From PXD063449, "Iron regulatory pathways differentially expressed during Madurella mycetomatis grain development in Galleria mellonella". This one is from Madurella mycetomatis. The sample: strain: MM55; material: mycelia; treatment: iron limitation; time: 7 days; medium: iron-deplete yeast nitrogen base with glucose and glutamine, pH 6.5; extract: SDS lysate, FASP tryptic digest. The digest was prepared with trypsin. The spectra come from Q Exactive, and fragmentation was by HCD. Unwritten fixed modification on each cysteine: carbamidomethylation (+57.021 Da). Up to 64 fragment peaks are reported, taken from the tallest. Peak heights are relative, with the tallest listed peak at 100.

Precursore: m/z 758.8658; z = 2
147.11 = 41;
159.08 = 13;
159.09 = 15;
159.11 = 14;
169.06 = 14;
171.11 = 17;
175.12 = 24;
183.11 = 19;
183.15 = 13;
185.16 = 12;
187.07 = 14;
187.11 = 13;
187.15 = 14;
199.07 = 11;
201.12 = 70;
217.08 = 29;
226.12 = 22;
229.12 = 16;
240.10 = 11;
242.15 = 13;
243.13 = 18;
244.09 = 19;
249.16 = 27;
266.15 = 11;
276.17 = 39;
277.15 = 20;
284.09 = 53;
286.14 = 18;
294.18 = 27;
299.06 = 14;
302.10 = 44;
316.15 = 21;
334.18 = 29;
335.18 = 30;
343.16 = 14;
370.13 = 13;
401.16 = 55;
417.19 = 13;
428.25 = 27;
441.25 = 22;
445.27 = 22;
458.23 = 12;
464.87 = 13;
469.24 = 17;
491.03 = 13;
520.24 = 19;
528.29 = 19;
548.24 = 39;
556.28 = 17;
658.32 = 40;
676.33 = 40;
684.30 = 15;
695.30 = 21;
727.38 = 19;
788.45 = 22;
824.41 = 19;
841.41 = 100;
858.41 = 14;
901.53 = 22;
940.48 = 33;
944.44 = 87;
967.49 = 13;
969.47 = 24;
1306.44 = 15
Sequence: EGDFKVPSTDFFK
Estimated probability: 0.99
Not ruled out: none
Monoisotopic mass: 1515.7246 Da
Share of listed intensity explained: 47%
Backbone bonds with an ion: 8 of 12
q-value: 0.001
From protein: Aminopeptidase (MMYC01_204192, A0A175W353)
Location: 532-544
Species: Madurella mycetomatis
Residues whose order the peaks leave open: E1-G2, F4-K5, P7-T9
What each peak is: 147.11 y1, 294.18 y2, 441.25 y3, 556.28 y4, 841.41 y7, 940.48 y8, 187.07 b2, 302.10 b3, 676.33 b6, 276.17 y2-H2O, 277.15 y2-NH3, 169.06 b2-H2O, 284.09 b3-H2O, 658.32 b6-H2O, 944.44 b9-NH3, 159.08 a2, 286.14 internal-PST, 401.16 internal-PSTD, 548.24 internal-PSTDF, 695.30 internal-PSTDFF